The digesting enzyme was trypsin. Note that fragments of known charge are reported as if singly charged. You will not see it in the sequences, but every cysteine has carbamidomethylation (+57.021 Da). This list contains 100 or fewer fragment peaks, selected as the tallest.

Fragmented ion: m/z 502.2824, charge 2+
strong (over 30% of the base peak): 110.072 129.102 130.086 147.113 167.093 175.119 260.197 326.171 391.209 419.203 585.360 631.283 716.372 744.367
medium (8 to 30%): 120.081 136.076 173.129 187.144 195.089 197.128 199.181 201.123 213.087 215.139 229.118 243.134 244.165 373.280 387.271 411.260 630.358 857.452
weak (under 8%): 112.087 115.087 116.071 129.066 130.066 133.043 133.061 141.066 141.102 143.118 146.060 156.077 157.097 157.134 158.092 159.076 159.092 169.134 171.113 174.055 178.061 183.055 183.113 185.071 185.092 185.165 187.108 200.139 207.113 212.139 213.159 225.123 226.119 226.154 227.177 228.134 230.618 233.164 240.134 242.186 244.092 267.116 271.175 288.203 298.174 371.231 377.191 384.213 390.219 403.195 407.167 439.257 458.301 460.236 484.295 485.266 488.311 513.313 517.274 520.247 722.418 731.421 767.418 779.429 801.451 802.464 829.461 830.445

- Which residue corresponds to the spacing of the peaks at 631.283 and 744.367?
  The spacing of 113.084 matches leucine or isoleucine (L/I), whose residue mass is 113.084.

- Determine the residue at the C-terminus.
  The residue is lysine (K).

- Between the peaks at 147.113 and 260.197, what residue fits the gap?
  The two peaks differ by 113.084; this matches leucine or isoleucine (L/I), residue mass 113.084.

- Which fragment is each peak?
  y1	147.11
y2	260.20
y3	373.28
y4	488.31
y5	585.36
y6	722.42
b2	225.12
b4	419.20
b6	631.28
b7	744.37
b8	857.45
y1-18	129.10
y1-17	130.09
y2-18	242.19
b2-18	207.11
a2	197.13
a4	391.21
a7	716.37
a8	829.46
int. LG-28	143.12
int. GH-28	167.09
int. LG	171.11
int. PD-28	185.09
int. GH	195.09
int. LI-28	199.18
int. DL-28	201.12
int. PD	213.09
int. LI	227.18
int. DL	229.12
int. PDL	326.17
int. GHPD	407.17
int. PDLI	439.26
immonium H	110.07

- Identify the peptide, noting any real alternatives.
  {"[-17.0265]-QLGHPDLIK": "99%"}

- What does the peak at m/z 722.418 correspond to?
  m/z 722.418: y6, the last 6 residues (HPDLIK), charge 1+.

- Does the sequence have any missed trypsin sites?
  The peptide contains none.

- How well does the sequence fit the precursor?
  Theoretical m/z = 502.2822, thus error = +0.4 ppm.

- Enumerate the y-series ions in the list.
  y1, y2, y3, y4, y5 and y6.